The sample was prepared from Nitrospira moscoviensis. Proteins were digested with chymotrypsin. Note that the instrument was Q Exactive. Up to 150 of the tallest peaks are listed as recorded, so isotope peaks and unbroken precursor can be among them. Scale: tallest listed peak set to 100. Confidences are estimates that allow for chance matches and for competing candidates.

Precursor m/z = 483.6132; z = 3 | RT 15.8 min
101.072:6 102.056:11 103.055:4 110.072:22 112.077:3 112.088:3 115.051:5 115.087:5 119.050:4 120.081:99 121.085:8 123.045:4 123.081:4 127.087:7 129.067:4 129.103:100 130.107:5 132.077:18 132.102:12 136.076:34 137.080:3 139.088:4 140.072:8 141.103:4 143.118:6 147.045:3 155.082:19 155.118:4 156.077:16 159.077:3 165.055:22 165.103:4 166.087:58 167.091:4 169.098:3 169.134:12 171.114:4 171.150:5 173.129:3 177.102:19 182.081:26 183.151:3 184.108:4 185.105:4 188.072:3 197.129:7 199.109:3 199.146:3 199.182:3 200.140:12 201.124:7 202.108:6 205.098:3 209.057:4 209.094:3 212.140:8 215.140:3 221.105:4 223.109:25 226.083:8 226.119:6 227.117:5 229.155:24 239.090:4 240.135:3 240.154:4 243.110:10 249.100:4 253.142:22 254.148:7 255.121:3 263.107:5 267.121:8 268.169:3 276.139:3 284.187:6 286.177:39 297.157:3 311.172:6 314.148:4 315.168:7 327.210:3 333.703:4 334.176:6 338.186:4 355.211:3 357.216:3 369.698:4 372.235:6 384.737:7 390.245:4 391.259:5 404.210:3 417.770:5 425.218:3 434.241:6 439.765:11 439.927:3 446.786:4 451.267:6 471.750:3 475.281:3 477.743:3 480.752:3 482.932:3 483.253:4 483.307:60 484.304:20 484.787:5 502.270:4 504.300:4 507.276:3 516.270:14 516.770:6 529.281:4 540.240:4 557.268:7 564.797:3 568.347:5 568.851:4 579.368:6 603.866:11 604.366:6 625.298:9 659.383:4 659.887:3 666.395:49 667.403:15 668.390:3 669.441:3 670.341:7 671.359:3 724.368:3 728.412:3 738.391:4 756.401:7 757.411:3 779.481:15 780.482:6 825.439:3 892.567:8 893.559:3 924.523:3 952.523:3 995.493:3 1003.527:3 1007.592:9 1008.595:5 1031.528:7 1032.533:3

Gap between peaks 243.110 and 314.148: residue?
Measured gap 71.038 versus residue mass 71.037: a match to alanine (A).

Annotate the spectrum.
- 182.081: y1 +Y
- 451.267: y3 +RI
- 579.368: y4 +K
- 666.395: y5 +S
- 333.703: y5++
- 779.481: y6 +I
- 390.245: y6++
- 892.567: y7 +I
- 446.786: y7++
- 1007.592: y8 +D
- 504.300: y8++
- 568.347: y9++ +K
- 603.866: y10++ +A
- 243.110: b2 +NQ
- 314.148: b3 +A
- 557.268: b5 +KD
- 434.241: y3-NH3
- 659.383: y11-NH3++
- 226.083: b2-NH3
- 425.218: b4-NH3
- 540.240: b5-NH3
- 315.168: int(AKD)
- 357.216: int(KDI)
- 372.235: int(SKR)
- 101.072: imm. Q
- 112.088: imm. R-NH3
- 136.076: imm. Y
- 137.080: imm. Y M+1
- 568.851: y9++ M+1
- 604.366: y10++ M+1
- 659.887: y11-NH3++ M+1
- 667.403: y5 M+1
- 780.482: y6 M+1
- 1008.595: y8 M+1

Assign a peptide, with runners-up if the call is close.
NQAKDIISKRIY (0.99)